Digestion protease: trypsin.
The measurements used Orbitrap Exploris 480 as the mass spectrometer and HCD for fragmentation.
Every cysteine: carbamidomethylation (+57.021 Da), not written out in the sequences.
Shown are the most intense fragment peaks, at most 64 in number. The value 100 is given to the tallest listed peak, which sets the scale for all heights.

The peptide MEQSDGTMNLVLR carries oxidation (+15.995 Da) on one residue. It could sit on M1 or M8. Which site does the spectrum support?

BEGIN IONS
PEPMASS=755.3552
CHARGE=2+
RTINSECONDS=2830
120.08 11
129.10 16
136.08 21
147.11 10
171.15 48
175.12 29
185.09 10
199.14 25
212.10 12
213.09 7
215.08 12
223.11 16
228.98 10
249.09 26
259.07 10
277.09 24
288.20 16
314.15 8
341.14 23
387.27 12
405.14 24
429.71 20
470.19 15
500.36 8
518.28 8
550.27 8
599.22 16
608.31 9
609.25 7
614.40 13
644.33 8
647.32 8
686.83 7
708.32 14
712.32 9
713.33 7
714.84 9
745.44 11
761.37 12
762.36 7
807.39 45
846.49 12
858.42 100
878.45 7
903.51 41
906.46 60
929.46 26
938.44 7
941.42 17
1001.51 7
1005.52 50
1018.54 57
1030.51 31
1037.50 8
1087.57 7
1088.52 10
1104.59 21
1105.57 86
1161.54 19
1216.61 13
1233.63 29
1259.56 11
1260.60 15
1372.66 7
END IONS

Fits M1, not M8: y8 at 903.51, y9 at 1018.54 and y10 at 1105.57. The modified residue is M1: M[Oxidation]EQSDGTMNLVLR.

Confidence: 0.99
Matched peaks:
175.12: y1
213.09: b2-CH4SO
249.09: a2
259.07: b2-H2O
277.09: b2
288.20: y2
341.14: b3-CH4SO
387.27: y3
405.14: b3
500.36: y4
608.31: y11-H2O++
614.40: y5
745.44: y6
846.49: y7
903.51: y8
1001.51: y9-NH3
1018.54: y9
1087.57: y10-H2O
1105.57: y10
1216.61: y11-NH3
1233.63: y11
Probable co-eluting peptide: VVYSDKDVVVMTAPNEEELK, 3+, precursor 755.72. Ions: y1 147.11, b2 199.14, y4 518.28, y5 647.32, y6 761.37, b7 807.39, y7 858.42, b8 906.46, y8 929.46, b9 1005.52, y9 1030.51, b10 1104.59, y10 1161.54